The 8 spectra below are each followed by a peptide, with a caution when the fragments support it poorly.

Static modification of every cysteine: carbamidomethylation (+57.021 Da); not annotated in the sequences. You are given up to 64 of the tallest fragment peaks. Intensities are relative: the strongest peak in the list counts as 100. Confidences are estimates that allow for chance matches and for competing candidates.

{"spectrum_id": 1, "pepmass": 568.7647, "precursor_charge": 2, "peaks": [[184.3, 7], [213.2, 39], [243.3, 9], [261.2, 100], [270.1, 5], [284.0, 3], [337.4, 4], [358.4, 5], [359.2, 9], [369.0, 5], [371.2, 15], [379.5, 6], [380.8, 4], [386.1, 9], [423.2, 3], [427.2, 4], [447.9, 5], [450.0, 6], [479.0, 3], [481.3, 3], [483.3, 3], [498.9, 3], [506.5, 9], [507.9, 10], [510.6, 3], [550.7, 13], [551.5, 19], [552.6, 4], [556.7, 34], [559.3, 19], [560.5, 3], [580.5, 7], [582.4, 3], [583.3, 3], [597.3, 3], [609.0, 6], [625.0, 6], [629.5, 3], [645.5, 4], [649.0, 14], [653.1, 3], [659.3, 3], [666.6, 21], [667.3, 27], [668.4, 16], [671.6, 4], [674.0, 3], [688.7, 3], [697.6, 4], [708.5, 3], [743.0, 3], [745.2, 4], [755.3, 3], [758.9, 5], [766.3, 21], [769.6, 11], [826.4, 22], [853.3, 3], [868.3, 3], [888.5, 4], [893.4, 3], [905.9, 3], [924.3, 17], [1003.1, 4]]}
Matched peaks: y2 = 213.2; y3 = 284.0; b4-98 = 369.0; y4 = 371.2; b6 = 667.3; b8-98 = 755.3; b7 = 766.3; b9-98 = 826.4; b8 = 853.3; b9 = 924.3
Best hit: S(+79.97)LADSIVSAPP (tentative) / SLADS(+79.97)IVSAPP (tentative)
Neutral mass: 1135.515 Da

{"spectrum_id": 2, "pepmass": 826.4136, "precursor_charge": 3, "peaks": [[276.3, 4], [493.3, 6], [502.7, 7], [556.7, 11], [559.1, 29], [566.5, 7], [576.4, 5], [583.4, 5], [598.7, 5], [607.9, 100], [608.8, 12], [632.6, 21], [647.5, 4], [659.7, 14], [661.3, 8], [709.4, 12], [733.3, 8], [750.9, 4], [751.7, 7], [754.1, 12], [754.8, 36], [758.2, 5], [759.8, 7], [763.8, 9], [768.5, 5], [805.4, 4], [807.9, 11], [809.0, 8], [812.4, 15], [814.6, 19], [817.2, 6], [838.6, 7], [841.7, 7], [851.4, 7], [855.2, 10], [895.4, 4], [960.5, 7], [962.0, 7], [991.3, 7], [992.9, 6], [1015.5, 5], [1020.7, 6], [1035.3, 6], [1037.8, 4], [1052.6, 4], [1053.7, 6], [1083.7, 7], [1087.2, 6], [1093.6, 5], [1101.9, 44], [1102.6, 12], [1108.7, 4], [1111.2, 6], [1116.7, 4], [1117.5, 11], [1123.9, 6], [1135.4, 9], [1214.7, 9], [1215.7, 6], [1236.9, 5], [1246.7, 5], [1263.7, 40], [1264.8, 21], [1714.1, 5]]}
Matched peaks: y12(2+) = 607.9; b12(2+) = 632.6; y16(2+) = 841.7; b17(2+) = 855.2; y19-18(2+) = 1015.5; y10 = 1020.7; y21-98(2+) = 1052.6; y21(2+) = 1101.9; y11 = 1117.5; y12 = 1214.7; y12 M+1 = 1215.7; b12-17 = 1246.7; b12 = 1263.7; b12 M+1 = 1264.8
Best hit: M(+15.99)GAPGRPLPLQEPPPPGS(+79.97)PVATSK (leaning) / M(+15.99)GAPGRPLPLQEPPPPGSPVATS(+79.97)K (doubtful) / M(+15.99)GAPGRPLPLQEPPPPGSPVAT(+79.97)SK (doubtful)
Neutral mass: 2476.219 Da

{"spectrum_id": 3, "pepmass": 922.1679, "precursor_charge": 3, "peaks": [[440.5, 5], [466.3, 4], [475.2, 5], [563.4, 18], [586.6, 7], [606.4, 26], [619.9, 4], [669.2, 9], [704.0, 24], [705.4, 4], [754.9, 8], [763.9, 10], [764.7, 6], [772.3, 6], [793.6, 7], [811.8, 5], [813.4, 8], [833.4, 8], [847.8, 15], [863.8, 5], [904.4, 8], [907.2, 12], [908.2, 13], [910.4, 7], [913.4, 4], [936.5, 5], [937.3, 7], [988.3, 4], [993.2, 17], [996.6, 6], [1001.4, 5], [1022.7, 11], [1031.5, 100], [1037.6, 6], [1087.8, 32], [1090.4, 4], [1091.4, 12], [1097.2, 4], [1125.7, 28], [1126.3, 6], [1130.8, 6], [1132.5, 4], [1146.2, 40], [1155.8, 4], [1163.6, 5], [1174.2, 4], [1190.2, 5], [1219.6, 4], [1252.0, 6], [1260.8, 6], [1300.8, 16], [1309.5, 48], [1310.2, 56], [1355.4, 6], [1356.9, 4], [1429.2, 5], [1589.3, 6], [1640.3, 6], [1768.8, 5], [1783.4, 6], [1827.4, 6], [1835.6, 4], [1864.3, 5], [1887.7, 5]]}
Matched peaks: y10(2+) = 563.4; b7-98 = 606.4; y11(2+) = 619.9; b13-18(2+) or b13-17(2+) = 669.2; b7 = 704.0; b15-18(2+) = 754.9; b15(2+) = 763.9; y19(2+) = 1031.5; y20(2+) = 1087.8; b22-98(2+) = 1097.2; y10 = 1125.7; b22(2+) = 1146.2; b25-18(2+) = 1300.8; y12 or b25(2+) = 1309.5
Best hit: AAS(+79.97)PLALPPQNTLTALPLEQALDLVK (tentative)
Neutral mass: 2763.482 Da

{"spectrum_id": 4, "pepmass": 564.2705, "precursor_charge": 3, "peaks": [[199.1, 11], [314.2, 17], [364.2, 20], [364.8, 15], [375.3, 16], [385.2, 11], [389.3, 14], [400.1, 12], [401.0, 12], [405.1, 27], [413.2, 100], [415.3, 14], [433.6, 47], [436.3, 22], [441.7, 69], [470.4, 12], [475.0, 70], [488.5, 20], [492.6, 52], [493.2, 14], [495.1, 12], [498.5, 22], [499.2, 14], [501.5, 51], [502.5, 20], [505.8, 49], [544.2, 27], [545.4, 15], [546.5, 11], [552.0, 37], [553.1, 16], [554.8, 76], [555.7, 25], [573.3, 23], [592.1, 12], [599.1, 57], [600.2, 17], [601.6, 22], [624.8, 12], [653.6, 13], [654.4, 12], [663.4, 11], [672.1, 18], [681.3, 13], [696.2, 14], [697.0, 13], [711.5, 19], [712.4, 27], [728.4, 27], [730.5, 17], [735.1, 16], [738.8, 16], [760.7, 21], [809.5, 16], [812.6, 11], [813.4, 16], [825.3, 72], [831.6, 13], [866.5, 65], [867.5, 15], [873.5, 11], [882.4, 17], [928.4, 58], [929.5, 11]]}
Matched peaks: y3-18 = 375.3; y7(2+) = 413.2; b11(2+) = 433.6; y8(2+) = 441.7; y10(2+) = 505.8; b8-18 = 663.4; b8 = 681.3; y6 = 728.4; b10 = 809.5; y7 = 825.3; b11 = 866.5; b11 M+1 = 867.5; y8 = 882.4
Best hit: APAGASIIGAGPPGT(+79.97)AM(+15.99)R (fairly confident)
Calculated monoisotopic mass: 1689.7910 Da
Mass error: -0.8 ppm
Explained intensity: 32%
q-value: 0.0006
Neutral mass: 1689.790 Da

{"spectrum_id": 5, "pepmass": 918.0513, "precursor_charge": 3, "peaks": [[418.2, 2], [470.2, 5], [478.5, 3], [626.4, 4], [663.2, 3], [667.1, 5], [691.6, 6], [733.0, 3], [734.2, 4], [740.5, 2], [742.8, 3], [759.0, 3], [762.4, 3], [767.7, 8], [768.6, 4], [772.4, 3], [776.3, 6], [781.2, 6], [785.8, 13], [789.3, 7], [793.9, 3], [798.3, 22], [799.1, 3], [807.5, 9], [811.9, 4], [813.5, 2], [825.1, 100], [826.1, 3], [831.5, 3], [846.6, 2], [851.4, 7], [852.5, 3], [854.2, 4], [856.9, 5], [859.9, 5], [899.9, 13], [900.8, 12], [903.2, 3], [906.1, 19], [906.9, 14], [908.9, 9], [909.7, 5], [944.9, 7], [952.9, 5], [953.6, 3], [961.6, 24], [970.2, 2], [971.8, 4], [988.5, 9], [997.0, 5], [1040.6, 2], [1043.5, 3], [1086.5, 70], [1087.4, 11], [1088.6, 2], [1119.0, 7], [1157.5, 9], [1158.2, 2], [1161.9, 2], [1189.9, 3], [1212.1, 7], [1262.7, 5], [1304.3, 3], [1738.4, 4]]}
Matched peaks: y5-98 = 418.2; b5-18 = 470.2; y6 = 663.2; y7 = 734.2; b16(2+) = 798.3; b17-18(2+) = 825.1; b19-18(2+) = 908.9; b20(2+) = 961.6; y11-98 or y20-17(2+) = 988.5; y20(2+) = 997.0; y22-98(2+) = 1040.6; b11 = 1043.5; y11 = 1086.5; y11 M+1 = 1087.4; b23(2+) = 1119.0; y12 = 1157.5; y25(2+) = 1212.1; y26(2+) = 1262.7
Best hit: LDTTGSGQGPEQHSSLAPASPAM(+15.99)SDS(+79.97)GA (tentative) / LDTTGSGQGPEQHSSLAPASPAM(+15.99)S(+79.97)DSGA (doubtful)
Neutral mass: 2751.132 Da

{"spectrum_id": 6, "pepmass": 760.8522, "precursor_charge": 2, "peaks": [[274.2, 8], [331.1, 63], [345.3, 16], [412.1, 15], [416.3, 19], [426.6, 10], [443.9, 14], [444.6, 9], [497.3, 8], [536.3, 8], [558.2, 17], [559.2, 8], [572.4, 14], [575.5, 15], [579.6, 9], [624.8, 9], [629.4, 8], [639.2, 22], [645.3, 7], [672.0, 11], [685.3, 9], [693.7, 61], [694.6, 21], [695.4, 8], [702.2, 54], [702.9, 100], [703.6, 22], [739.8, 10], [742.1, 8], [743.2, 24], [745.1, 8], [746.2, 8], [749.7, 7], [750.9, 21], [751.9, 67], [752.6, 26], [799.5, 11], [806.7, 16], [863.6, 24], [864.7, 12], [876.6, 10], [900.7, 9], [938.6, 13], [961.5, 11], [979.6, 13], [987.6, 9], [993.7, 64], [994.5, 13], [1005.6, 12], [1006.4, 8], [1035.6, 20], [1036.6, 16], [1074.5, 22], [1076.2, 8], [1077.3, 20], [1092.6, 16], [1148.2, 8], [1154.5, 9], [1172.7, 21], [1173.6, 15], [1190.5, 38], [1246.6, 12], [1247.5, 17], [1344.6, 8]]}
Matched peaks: b3 = 274.2; y3 = 331.1; y9(2+) = 497.3; y5 = 572.4; y11-98(2+) = 575.5; y6 = 685.3; y13(2+) = 703.6; parent-18(2+) = 751.9; y7 = 799.5; b10-98 = 979.6; y9 = 993.7; y9 M+1 = 994.5; b10 = 1077.3; b11-98 = 1092.6; b11 = 1190.5; y11 = 1247.5
Best hit: DGTSS(+79.97)PPNIQLPSK (tentative) / DGTS(+79.97)SPPNIQLPSK (doubtful)
Neutral mass: 1519.690 Da

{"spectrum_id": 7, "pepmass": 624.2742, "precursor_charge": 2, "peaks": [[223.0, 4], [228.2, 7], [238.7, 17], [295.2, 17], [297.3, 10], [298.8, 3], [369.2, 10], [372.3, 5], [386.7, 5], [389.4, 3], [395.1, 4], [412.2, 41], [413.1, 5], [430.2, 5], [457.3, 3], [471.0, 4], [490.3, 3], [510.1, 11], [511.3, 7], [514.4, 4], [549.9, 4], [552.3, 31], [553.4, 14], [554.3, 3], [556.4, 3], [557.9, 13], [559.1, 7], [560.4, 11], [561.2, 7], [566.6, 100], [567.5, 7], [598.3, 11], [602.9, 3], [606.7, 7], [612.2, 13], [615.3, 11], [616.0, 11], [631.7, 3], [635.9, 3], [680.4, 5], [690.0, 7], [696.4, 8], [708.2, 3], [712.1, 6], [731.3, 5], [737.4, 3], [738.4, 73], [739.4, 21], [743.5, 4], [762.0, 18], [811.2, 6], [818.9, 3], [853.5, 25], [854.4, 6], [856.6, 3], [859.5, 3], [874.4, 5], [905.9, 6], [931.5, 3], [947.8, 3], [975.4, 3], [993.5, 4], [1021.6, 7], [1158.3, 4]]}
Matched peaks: b2 = 228.2; b3-98 = 297.3; y3-17 = 372.3; y3 = 389.4; b3 = 395.1; b4-98 = 412.2; b4-98 M+1 = 413.1; b4 = 510.1; y4 = 552.3; y4 M+1 = 553.4; b6-98 = 598.3; parent-18(2+) = 615.3; b6 = 696.4; y6 = 738.4; y6 M+1 = 739.4; y7 = 853.5; y7 M+1 = 854.4; b8-98 = 874.4; b9-98 = 975.4; y9-98 = 993.5
Best hit: RAS(+79.97)DGEYLTR (confident)
Calculated monoisotopic mass: 1246.5343 Da
Mass error: -0.4 ppm
Explained intensity: 45%
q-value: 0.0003
Neutral mass: 1246.534 Da

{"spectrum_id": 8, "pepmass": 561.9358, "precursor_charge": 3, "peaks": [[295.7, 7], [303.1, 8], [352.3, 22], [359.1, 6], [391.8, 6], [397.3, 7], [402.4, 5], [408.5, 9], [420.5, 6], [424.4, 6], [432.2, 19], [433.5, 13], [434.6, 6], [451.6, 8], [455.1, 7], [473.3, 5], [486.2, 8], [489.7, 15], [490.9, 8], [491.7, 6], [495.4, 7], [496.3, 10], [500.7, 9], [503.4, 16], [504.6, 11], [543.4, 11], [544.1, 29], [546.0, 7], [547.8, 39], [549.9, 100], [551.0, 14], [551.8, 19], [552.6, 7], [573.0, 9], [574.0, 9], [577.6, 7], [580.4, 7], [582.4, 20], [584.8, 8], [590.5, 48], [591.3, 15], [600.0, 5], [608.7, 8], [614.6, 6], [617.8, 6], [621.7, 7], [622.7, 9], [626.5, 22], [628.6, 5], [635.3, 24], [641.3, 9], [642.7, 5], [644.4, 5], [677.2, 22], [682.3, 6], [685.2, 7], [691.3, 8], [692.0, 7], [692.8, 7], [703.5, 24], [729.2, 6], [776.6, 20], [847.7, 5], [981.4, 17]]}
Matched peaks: y2 = 303.1; y6(2+) = 352.3; b4-18 = 397.3; y3 = 432.2; b5 or y4-17 = 486.2; y4 = 503.4; b10(2+) = 547.8; b11-18(2+) = 582.4; y5 = 590.5; y10(2+) = 600.0; y11(2+) or b6-18 = 635.3; y6 = 703.5; y14-98(2+) = 729.2; b9 = 981.4
Best hit: ELATAS(+79.97)QSLLSAEQR (fairly confident) / ELAT(+79.97)ASQSLLSAEQR (doubtful) / ELATASQS(+79.97)LLSAEQR (doubtful)
Calculated monoisotopic mass: 1682.7876 Da
Mass error: -1.2 ppm
Explained intensity: 32%
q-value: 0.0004
Neutral mass: 1682.786 Da

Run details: Phosphopeptide-enriched digests of Chlamydomonas cells analysed by LC-MS/MS on an LTQ Orbitrap. Digestion: trypsin. Analysis was carried out on LTQ Orbitrap. Fragment m/z values are accurate only to about 0.5.